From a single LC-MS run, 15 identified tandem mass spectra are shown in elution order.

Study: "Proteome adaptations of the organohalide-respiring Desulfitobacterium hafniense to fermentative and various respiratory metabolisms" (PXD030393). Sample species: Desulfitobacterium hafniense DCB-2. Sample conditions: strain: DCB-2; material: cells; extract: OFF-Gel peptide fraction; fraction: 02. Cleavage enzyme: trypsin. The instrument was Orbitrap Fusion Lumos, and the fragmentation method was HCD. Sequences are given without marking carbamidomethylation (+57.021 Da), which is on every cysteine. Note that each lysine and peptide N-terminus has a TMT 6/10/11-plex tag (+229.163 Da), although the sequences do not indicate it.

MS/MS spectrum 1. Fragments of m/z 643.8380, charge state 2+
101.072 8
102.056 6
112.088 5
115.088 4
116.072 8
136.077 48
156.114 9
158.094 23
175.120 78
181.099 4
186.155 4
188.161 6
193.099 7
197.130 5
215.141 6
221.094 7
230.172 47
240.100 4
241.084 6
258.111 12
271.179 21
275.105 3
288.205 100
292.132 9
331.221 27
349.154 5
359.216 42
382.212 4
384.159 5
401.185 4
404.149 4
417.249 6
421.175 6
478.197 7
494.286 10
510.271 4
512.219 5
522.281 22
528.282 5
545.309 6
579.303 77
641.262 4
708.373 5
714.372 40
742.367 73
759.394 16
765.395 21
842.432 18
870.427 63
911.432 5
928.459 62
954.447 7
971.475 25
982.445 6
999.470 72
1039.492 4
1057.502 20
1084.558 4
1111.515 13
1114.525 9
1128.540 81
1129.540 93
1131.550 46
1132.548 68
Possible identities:
* EYGYQEIR (prob. 99%)
Fragment ions: 175.12 is y1; 288.21 is y2; 417.25 is y3; 545.31 is y4; 708.37 is y5; 765.40 is y6; 928.46 is y7; 359.22 is b1; 522.28 is b2; 579.30 is b3; 742.37 is b4; 870.43 is b5; 999.47 is b6; 158.09 is y1-NH3; 271.18 is y2-NH3; 528.28 is y4-NH3; 911.43 is y7-NH3; 982.45 is b6-NH3; 331.22 is a1; 494.29 is a2; 714.37 is a4; 842.43 is a5; 971.48 is a6; 193.10 is YG-CO internal; 221.09 is YG internal; 240.10 is QE-H2O internal; 258.11 is QE internal; 292.13 is YQ internal; 349.15 is GYQ internal; 384.16 is YGY internal; 421.18 is YQE internal; 478.20 is GYQE internal; 512.22 is YGYQ internal; 101.07 is immonium Q; 102.06 is immonium E; 112.09 is immonium R-NH3; 136.08 is immonium Y; 230.17 is cleaved tag

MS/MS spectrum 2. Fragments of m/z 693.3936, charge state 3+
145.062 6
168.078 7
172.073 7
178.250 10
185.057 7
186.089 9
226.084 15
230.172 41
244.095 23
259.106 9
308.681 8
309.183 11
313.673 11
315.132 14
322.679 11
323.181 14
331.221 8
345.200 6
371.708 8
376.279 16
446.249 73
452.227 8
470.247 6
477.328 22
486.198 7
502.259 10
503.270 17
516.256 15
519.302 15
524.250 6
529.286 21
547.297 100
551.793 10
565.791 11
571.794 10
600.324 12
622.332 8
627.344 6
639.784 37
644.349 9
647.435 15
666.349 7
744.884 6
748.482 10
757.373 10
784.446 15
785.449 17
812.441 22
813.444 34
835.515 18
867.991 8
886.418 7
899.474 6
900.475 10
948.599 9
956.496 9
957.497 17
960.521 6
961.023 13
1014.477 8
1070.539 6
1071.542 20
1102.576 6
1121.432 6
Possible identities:
* DGSREEQVLSTGITK (prob. 99%)
Fragment ions: 376.28 is y1; 477.33 is y2; 647.44 is y4; 748.48 is y5; 835.52 is y6; 948.60 is y7; 345.20 is b1; 323.18 is b4^2; 452.23 is b6^2; 516.26 is b7^2; 565.79 is b8^2; 622.33 is b9^2; 744.88 is b12^2; 627.34 is b4-H2O; 757.37 is b5-NH3; 886.42 is b6-NH3; 1014.48 is b7-NH3; 230.17 is cleaved tag

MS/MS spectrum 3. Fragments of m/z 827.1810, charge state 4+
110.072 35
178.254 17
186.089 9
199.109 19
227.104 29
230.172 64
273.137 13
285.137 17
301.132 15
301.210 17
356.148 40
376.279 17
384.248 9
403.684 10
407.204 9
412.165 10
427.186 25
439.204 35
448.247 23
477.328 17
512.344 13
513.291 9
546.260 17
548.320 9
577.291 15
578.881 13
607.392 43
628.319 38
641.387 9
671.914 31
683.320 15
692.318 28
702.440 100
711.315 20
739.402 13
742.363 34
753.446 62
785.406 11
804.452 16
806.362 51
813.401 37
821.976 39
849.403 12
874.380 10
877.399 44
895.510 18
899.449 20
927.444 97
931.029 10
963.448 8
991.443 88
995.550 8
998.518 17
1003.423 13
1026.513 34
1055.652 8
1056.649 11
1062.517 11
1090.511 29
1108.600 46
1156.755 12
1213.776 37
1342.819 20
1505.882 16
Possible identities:
* AM[+15.9949]EDNANVPEEAFHYEGPKPQTK (prob. 99%)
Fragment ions: 376.28 is y1; 477.33 is y2; 702.44 is y4; 1156.76 is y6; 578.88 is y6^2; 1213.78 is y7; 607.39 is y7^2; 1342.82 is y8; 671.91 is y8^2; 1505.88 is y9; 753.45 is y9^2; 821.98 is y10^2; 548.32 is y10^3; 895.51 is y11^2; 931.03 is y12^2; 995.55 is y13^2; 1108.60 is y15^2; 739.40 is y15^3; 301.21 is b1; 448.25 is b2; 577.29 is b3; 692.32 is b4; 806.36 is b5; 877.40 is b6; 991.44 is b7; 1090.51 is b8; 384.25 is b2-CH4SO; 513.29 is b3-CH4SO; 628.32 is b4-CH4SO; 742.36 is b5-CH4SO; 813.40 is b6-CH4SO; 927.44 is b7-CH4SO; 1026.51 is b8-CH4SO; 849.40 is a6; 963.45 is a7; 1062.52 is a8; 186.09 is NA internal; 199.11 is PE-CO internal; 227.10 is PE internal; 273.14 is HY-CO internal; 285.14 is FH internal; 301.13 is HY internal; 356.15 is PEE internal; 427.19 is PEEA internal; 512.34 is GPK internal; 641.39 is EGPK internal; 711.32 is PEEAFH internal; 110.07 is immonium H; 230.17 is cleaved tag

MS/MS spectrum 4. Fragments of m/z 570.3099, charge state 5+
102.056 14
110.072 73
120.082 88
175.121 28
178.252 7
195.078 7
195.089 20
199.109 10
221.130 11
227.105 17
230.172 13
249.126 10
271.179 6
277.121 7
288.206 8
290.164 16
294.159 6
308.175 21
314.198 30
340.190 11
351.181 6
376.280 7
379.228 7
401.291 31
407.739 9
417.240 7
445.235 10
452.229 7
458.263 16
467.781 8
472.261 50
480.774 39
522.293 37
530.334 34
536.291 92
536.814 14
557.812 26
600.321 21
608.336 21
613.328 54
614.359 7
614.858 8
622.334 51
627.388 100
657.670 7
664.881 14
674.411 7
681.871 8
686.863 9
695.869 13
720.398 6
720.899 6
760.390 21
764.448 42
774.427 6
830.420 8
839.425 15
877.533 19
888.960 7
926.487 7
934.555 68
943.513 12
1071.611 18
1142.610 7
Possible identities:
* IREEGEQATFETGVHGLHPEIIR (prob. 99%)
Fragment ions: 175.12 is y1; 288.21 is y2; 401.29 is y3; 530.33 is y4; 627.39 is y5; 314.20 is y5^2; 764.45 is y6; 877.53 is y7; 934.56 is y8; 467.78 is y8^2; 1071.61 is y9; 614.36 is y11^2; 664.88 is y12^2; 379.23 is b4^2; 407.74 is b5^2; 943.51 is b6; 472.26 is b6^2; 536.29 is b7^2; 1142.61 is b8; 622.33 is b9^2; 695.87 is b10^2; 760.39 is b11^2; 839.43 is b13^2; 888.96 is b14^2; 657.67 is b16^3; 271.18 is y2-NH3; 720.40 is y13-H2O^2; 926.49 is b6-NH3; 613.33 is b9-H2O^2; 686.86 is b10-H2O^2; 830.42 is b13-H2O^2; 195.09 is HG internal; 199.11 is PE-CO internal; 221.13 is TF-CO internal; 227.11 is PE internal; 249.13 is TF internal; 277.12 is FE internal; 294.16 is GVH internal; 308.18 is HGL internal; 340.19 is PEI internal; 351.18 is GVHG internal; 445.24 is HGLH internal; 102.06 is immonium E; 110.07 is immonium H; 120.08 is immonium F; 230.17 is cleaved tag; 614.86 is y11^2 13C; 720.90 is y13-H2O^2 13C

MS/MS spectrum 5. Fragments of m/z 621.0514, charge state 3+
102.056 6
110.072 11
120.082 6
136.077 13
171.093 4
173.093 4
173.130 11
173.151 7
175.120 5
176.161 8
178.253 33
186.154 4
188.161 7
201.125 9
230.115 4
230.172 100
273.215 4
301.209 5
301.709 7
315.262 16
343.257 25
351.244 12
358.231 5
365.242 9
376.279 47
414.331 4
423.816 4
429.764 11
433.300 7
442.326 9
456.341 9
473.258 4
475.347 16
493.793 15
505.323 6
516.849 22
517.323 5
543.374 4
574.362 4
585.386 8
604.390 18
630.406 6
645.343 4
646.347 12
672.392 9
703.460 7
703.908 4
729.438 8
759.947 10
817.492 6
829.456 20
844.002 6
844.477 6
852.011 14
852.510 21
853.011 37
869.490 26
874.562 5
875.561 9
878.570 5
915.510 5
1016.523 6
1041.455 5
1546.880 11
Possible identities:
* LLEEDGEIKK (prob. 99%)
Fragment ions: 376.28 is y1; 423.82 is y3^2; 516.85 is y5^2; 574.36 is y6^2; 759.95 is y9^2; 343.26 is b1; 456.34 is b2; 585.39 is b3; 829.46 is b5; 315.26 is a1; 102.06 is immonium E; 230.17 is cleaved tag

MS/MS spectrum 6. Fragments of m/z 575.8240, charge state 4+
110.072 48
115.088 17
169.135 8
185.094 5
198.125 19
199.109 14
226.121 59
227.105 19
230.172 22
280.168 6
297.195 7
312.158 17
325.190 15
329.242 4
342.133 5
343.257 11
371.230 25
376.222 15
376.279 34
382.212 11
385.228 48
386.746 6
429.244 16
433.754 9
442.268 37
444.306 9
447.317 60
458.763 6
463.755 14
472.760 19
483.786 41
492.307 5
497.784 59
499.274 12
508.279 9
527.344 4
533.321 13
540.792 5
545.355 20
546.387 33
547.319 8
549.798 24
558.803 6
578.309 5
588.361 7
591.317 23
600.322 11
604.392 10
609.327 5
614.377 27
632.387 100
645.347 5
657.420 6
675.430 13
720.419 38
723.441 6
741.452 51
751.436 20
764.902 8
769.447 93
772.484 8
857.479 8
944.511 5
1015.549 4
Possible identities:
* VYLDHSATTPVDPEVAK (prob. 99%)
Fragment ions: 376.28 is y1; 447.32 is y2; 546.39 is y3; 675.43 is y4; 772.48 is y5; 386.75 is y5^2; 329.24 is b1; 492.31 is b2; 720.42 is b4; 857.48 is b5; 429.24 is b5^2; 944.51 is b6; 472.76 is b6^2; 1015.55 is b7; 508.28 is b7^2; 558.80 is b8^2; 609.33 is b9^2; 764.90 is b12^2; 657.42 is y4-H2O; 533.32 is y8-H2O^2; 463.76 is b6-H2O^2; 499.27 is b7-H2O^2; 549.80 is b8-H2O^2; 600.32 is b9-H2O^2; 312.16 is PVD internal; 342.13 is DPE internal; 110.07 is immonium H; 230.17 is cleaved tag

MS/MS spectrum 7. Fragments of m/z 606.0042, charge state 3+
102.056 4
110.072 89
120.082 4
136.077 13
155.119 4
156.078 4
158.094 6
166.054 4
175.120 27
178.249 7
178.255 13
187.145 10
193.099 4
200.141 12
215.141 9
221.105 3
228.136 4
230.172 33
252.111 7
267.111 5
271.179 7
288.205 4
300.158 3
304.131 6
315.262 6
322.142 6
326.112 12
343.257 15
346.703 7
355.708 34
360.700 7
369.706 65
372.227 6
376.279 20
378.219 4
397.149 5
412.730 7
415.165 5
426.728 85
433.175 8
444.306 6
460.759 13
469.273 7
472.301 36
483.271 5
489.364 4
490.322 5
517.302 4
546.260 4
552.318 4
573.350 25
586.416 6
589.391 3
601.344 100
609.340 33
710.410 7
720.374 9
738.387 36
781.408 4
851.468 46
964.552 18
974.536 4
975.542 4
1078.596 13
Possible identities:
* LEEHNIIEGYTIR (prob. 99%)
Fragment ions: 175.12 is y1; 288.21 is y2; 552.32 is y4; 609.34 is y5; 738.39 is y6; 851.47 is y7; 964.55 is y8; 1078.60 is y9; 343.26 is b1; 472.30 is b2; 601.34 is b3; 369.71 is b4^2; 426.73 is b5^2; 483.27 is b6^2; 158.09 is y1-NH3; 271.18 is y2-NH3; 372.23 is y3-NH3; 720.37 is y6-H2O; 360.70 is b4-H2O^2; 315.26 is a1; 444.31 is a2; 573.35 is a3; 187.15 is TI-CO internal; 200.14 is NI-CO internal; 215.14 is TI internal; 228.14 is NI internal; 252.11 is HN internal; 267.11 is EH internal; 300.16 is IEG internal; 304.13 is GYT-H2O internal; 322.14 is GYT internal; 102.06 is immonium E; 110.07 is immonium H; 136.08 is immonium Y; 230.17 is cleaved tag

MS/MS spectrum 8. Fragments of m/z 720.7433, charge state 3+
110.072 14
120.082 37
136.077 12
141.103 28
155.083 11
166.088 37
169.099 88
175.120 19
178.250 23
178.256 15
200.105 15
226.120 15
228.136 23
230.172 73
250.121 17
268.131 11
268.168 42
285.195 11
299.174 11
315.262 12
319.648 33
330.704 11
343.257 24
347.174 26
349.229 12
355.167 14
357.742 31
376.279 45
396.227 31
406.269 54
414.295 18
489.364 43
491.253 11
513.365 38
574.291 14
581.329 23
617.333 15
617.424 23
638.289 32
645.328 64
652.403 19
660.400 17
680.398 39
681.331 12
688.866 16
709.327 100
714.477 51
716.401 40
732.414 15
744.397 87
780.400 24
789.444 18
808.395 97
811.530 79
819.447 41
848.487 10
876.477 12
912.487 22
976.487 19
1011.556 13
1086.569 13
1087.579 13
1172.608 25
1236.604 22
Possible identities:
* IAVM[+15.9949]ESSSEGLPPQLK (prob. 99%)
Fragment ions: 376.28 is y1; 489.36 is y2; 617.42 is y3; 714.48 is y4; 357.74 is y4^2; 811.53 is y5; 406.27 is y5^2; 343.26 is b1; 414.30 is b2; 513.37 is b3; 660.40 is b4; 789.44 is b5; 876.48 is b6; 1236.60 is b10; 349.23 is y4-NH3^2; 1172.61 is b10-CH4SO; 315.26 is a1; 848.49 is a6; 268.17 is GLP internal; 230.17 is cleaved tag

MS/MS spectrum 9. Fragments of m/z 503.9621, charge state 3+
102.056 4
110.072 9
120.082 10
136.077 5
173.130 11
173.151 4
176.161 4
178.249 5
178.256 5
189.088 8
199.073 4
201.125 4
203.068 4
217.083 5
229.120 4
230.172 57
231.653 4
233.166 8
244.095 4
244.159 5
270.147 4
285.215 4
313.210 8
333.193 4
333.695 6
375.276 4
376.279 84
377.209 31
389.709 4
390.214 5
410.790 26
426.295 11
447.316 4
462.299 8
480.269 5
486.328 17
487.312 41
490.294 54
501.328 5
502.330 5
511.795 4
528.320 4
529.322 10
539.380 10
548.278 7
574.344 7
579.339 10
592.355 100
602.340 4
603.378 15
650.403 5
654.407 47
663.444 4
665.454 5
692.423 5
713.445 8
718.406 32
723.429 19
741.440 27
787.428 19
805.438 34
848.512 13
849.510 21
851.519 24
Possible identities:
* M[+15.9949]LLDSLSEK (prob. 99%)
Fragment ions: 376.28 is y1; 592.36 is y3; 377.21 is b1; 490.29 is b2; 603.38 is b3; 718.41 is b4; 805.44 is b5; 487.31 is y2-H2O; 244.16 is y2-H2O^2; 574.34 is y3-H2O; 426.30 is b2-CH4SO; 539.38 is b3-CH4SO; 654.41 is b4-CH4SO; 741.44 is b5-CH4SO; 787.43 is b5-H2O; 462.30 is a2; 173.13 is SL-CO internal; 189.09 is SE-CO internal; 199.07 is SE-H2O internal; 201.13 is SL internal; 203.07 is DS internal; 217.08 is SE internal; 229.12 is LD internal; 102.06 is immonium E; 230.17 is cleaved tag

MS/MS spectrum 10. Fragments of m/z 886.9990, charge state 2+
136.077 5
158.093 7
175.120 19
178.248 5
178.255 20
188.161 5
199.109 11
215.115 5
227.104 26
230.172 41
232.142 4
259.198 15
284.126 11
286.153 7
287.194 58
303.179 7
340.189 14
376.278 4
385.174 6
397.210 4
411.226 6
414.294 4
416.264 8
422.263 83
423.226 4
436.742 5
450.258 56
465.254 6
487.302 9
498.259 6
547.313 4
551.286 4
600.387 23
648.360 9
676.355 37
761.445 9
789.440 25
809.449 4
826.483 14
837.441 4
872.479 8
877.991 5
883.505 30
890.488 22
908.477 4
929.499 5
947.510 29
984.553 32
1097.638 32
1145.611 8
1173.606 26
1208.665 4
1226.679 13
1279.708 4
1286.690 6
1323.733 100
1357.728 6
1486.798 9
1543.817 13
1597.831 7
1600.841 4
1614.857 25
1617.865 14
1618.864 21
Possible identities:
* GYPELTGPEIALAGR (prob. 99%)
Fragment ions: 175.12 is y1; 232.14 is y2; 303.18 is y3; 416.26 is y4; 487.30 is y5; 600.39 is y6; 826.48 is y8; 883.51 is y9; 984.55 is y10; 1097.64 is y11; 1226.68 is y12; 1323.73 is y13; 1486.80 is y14; 287.19 is b1; 450.26 is b2; 547.31 is b3; 676.36 is b4; 789.44 is b5; 890.49 is b6; 947.51 is b7; 1173.61 is b9; 1286.69 is b10; 1357.73 is b11; 158.09 is y1-NH3; 215.12 is y2-NH3; 286.15 is y3-NH3; 809.45 is y8-NH3; 1208.67 is y12-H2O; 872.48 is b6-H2O; 929.50 is b7-H2O; 259.20 is a1; 422.26 is a2; 648.36 is a4; 761.45 is a5; 1145.61 is a9; 877.99 is precursor-H2O^2; 199.11 is PE-CO internal; 227.10 is PE internal; 284.13 is GPE internal; 340.19 is PEL internal; 385.17 is TGPE internal; 397.21 is GPEI internal; 411.23 is PEIA internal; 498.26 is PELTG internal; 136.08 is immonium Y; 230.17 is cleaved tag

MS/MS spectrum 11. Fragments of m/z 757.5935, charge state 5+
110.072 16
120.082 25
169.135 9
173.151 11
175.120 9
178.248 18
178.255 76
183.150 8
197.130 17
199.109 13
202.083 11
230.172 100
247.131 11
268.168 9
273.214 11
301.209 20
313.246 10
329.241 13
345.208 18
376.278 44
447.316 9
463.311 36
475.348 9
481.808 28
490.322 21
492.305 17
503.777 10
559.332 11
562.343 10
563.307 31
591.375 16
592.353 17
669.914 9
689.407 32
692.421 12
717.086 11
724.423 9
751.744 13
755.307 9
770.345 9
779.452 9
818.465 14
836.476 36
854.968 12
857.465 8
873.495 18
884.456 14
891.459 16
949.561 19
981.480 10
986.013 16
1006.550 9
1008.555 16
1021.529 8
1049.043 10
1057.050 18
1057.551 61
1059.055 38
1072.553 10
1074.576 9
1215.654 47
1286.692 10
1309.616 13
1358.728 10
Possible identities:
* VYVTSGINSSNFEITNPDYHLQTTPSPESK (prob. 90%)
Fragment ions: 376.28 is y1; 463.31 is y2; 592.35 is y3; 689.41 is y4; 345.21 is y4^2; 873.50 is y6; 329.24 is b1; 492.31 is b2; 591.38 is b3; 692.42 is b4; 779.45 is b5; 836.48 is b6; 949.56 is b7; 818.47 is b6-H2O; 110.07 is immonium H; 120.08 is immonium F; 230.17 is cleaved tag

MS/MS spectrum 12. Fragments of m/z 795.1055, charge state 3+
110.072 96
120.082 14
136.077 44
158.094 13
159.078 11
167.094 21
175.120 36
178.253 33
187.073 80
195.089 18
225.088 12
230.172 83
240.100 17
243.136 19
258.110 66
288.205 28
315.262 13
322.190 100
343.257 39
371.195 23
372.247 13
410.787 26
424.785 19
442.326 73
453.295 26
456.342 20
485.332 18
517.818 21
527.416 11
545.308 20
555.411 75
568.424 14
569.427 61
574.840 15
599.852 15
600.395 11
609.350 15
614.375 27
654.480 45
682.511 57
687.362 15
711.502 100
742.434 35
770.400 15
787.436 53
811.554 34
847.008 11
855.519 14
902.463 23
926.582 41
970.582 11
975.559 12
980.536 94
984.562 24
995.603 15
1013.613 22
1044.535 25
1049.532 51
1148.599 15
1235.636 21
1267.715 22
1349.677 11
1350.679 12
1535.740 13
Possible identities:
* LVIVGHGENSVFDIEQELR (prob. 99%)
Fragment ions: 175.12 is y1; 288.21 is y2; 545.31 is y4; 787.44 is y6; 902.46 is y7; 1049.53 is y8; 1148.60 is y9; 1235.64 is y10; 1349.68 is y11; 1535.74 is y13; 343.26 is b1; 442.33 is b2; 555.41 is b3; 654.48 is b4; 711.50 is b5; 424.79 is b6^2; 453.30 is b7^2; 517.82 is b8^2; 574.84 is b9^2; 158.09 is y1-NH3; 609.35 is b10-H2O^2; 315.26 is a1; 527.42 is a3; 159.08 is GE-CO internal; 167.09 is GH-CO internal; 187.07 is GE internal; 195.09 is GH internal; 240.10 is EQ-H2O internal; 243.14 is IE internal; 258.11 is EQ internal; 371.20 is IEQ internal; 110.07 is immonium H; 120.08 is immonium F; 230.17 is cleaved tag; 1350.68 is y11 13C

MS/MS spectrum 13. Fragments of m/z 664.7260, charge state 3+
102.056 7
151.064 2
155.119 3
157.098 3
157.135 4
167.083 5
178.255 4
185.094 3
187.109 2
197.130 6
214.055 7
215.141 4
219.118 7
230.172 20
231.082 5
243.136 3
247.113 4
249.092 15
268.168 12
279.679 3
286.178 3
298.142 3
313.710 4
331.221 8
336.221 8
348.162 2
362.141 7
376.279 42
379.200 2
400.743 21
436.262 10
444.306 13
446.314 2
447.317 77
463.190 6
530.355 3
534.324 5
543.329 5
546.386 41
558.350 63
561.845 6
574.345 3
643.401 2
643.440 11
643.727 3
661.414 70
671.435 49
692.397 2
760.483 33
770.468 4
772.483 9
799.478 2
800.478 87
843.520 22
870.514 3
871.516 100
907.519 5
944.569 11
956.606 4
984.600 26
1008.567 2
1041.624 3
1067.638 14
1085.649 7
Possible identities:
* TINIEALTM[+15.9949]VDVAK (prob. 99%)
Fragment ions: 376.28 is y1; 447.32 is y2; 546.39 is y3; 661.41 is y4; 760.48 is y5; 907.52 is y6; 1008.57 is y7; 331.22 is b1; 444.31 is b2; 558.35 is b3; 671.44 is b4; 800.48 is b5; 871.52 is b6; 984.60 is b7; 1085.65 is b8; 643.40 is y4-H2O; 944.57 is y7-CH4SO; 1067.64 is b8-H2O; 530.36 is a3; 643.44 is a4; 772.48 is a5; 843.52 is a6; 956.61 is a7; 197.13 is LT-H2O internal; 215.14 is LT internal; 219.12 is M[+15.9949]V-CO internal; 231.08 is TM[+15.9949]-H2O internal; 243.14 is IE internal; 247.11 is M[+15.9949]V internal; 249.09 is TM[+15.9949] internal; 268.17 is ALT-H2O internal; 286.18 is ALT internal; 348.16 is TM[+15.9949]V internal; 362.14 is M[+15.9949]VD internal; 463.19 is TM[+15.9949]VD internal; 102.06 is immonium E; 230.17 is cleaved tag

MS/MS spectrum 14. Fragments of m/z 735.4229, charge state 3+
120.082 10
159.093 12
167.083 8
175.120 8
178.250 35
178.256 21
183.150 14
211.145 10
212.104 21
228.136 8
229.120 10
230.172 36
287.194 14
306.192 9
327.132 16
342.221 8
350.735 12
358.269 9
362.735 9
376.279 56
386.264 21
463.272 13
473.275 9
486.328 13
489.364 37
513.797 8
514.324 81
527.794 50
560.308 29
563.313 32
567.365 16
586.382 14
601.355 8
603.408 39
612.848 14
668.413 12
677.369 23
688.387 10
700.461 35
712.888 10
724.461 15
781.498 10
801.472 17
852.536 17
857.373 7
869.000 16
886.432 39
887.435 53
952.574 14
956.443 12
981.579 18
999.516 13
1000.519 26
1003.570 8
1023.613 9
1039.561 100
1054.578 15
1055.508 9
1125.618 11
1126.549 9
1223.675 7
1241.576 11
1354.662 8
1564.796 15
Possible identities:
* GSVQSLWQLTDGDVLK (prob. 90%)
Fragment ions: 376.28 is y1; 489.36 is y2; 287.19 is b1; 601.36 is b4; 688.39 is b5; 801.47 is b6; 358.27 is y1-H2O; 159.09 is immonium W; 230.17 is cleaved tag

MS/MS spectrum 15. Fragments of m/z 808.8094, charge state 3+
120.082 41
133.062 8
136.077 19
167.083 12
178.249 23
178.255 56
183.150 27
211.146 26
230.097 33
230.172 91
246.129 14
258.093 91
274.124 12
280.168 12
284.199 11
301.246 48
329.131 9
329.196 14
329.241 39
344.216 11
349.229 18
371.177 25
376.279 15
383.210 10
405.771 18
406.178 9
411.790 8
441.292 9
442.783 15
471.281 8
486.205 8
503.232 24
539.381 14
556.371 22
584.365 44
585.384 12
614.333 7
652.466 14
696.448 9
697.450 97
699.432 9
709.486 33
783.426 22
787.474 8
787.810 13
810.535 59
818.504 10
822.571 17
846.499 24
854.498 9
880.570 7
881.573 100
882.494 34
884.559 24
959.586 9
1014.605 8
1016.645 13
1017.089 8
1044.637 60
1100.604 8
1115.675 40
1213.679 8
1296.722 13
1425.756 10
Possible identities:
* VPIIGLLEM[+15.9949]AEEPTKPGR (prob. 90%)
Fragment ions: 329.20 is y3; 884.56 is y6; 442.78 is y6^2; 1213.68 is y9; 329.24 is b1; 539.38 is b3; 652.47 is b4; 709.49 is b5; 822.57 is b6; 1296.72 is y10-CH4SO; 1425.76 is y11-CH4SO; 301.25 is a1; 787.47 is precursor-CH4SO^3; 230.17 is cleaved tag; 787.81 is precursor-CH4SO^3 13C